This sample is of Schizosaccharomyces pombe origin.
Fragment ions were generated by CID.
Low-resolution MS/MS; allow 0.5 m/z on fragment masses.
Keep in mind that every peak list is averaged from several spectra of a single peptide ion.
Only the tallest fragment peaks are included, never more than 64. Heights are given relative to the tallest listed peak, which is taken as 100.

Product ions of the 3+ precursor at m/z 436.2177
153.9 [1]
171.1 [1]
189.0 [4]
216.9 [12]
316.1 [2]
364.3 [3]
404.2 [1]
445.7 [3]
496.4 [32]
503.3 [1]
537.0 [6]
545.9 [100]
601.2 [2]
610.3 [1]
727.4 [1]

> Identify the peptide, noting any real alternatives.
SEVTYSHVQTR
P(correct): 99%

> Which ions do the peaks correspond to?
404.2  y3+
503.3  y4+
727.4  y6+
445.7  y7++
496.4  y8++
545.9  y9++
216.9  b2+
316.1  b3+
537.0  y9-H2O++
189.0  a2+

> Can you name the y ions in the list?
y3, y4, y6, y7, y8 and y9.

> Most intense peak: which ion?
The peak at m/z 545.9 is y9++: the last 9 residues (VTYSHVQTR), charge 2+.

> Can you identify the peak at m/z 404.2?
Ion y3+ is the peak at m/z 404.2: the last 3 residues (QTR), charge 1+.